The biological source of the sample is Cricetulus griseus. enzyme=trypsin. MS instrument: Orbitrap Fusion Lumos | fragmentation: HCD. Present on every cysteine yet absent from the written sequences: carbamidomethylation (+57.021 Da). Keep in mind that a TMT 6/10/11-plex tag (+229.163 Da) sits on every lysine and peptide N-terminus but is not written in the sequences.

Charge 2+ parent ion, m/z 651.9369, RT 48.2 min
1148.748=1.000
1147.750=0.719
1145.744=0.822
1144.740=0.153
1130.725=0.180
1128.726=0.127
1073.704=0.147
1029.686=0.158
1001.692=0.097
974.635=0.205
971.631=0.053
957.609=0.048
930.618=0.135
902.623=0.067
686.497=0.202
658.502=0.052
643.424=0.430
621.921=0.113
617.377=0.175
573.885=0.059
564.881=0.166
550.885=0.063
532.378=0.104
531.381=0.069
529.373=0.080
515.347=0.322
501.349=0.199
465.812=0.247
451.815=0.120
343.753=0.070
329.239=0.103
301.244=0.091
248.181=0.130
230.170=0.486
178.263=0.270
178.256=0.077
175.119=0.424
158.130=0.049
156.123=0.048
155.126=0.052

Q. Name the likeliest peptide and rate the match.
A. VKPFVVR (95%)

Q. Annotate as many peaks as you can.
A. 175.119 -> y1, 230.170 -> cleaved tag, 301.244 -> a1, 329.239 -> b1, 465.812 -> b4++, 515.347 -> b5++, 564.881 -> b6++, 617.377 -> y5, 643.424 -> p-NH3++, 658.502 -> a2, 686.497 -> b2, 902.623 -> a4, 930.618 -> b4, 957.609 -> y6-NH3, 974.635 -> y6, 1001.692 -> a5, 1029.686 -> b5

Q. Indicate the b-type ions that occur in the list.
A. b1, b2, b4, b5 and b6.

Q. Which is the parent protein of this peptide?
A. Hypoxia up-regulated protein 1 (HYOU1, Q60432), residues 432 to 438; it is shared, with other genes numbering 2.

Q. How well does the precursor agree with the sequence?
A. That is an error of +0.2 ppm, since the calculated m/z is 651.9367.

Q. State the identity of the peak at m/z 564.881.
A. The signal at m/z 564.881 corresponds to b6++, namely the first 6 residues (VKPFVV), charge 2+.